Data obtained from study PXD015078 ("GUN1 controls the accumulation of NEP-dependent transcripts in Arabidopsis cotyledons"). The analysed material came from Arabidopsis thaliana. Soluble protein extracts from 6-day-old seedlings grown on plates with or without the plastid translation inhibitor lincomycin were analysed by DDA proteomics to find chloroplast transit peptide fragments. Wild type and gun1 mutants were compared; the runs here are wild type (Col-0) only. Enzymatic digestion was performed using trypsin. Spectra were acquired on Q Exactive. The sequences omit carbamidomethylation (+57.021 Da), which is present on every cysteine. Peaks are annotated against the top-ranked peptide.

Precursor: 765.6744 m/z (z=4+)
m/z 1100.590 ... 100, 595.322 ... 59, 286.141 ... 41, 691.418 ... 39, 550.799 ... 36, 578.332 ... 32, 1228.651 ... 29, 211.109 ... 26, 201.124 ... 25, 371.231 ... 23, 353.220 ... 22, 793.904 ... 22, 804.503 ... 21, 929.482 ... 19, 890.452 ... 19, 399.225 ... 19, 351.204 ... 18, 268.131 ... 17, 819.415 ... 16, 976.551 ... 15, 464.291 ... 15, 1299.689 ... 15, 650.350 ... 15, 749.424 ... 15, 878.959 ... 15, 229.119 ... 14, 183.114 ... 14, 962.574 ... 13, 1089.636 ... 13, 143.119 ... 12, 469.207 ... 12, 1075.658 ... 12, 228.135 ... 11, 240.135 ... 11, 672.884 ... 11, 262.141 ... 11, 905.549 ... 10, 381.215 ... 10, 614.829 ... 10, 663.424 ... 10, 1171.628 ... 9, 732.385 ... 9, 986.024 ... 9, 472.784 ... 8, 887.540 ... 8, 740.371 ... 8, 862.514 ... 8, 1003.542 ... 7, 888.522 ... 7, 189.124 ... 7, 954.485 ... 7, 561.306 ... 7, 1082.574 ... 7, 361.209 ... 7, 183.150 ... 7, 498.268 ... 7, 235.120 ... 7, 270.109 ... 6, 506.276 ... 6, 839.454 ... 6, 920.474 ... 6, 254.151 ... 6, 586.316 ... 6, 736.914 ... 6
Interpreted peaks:
262.141,y2
361.209,y3
498.268,y4
595.322,y5
732.385,y6
819.415,y7
890.452,y8
1003.542,y9
1100.590,y10
550.799,y10++
1171.628,y11
586.316,y11++
1228.651,y12
614.829,y12++
1299.689,y13
793.904,y16++
878.959,y18++
929.482,y19++
986.024,y20++
229.119,b2
286.141,b3
399.225,b4
650.350,b7
749.424,b8
862.514,b9
976.551,b10
1089.636,b11
1082.574,y10-H2O
920.474,y19-H2O++
211.109,b2-H2O
268.131,b3-H2O
381.215,b4-H2O
201.124,a2
371.231,a4
228.135,internal LN
235.120,internal HP
254.151,internal PGV
351.204,internal PPGV
353.220,internal APLA
464.291,internal PPGVL
506.276,internal PLASH
578.332,internal PPGVLN
Leading candidate: EVGLPPGVLNILTGLGTEAGAPLASHPHVDK, secure, 99%
Chemical formula: C137H223N37O42 | Precursor mass error: +7.6 ppm | Organism: Arabidopsis thaliana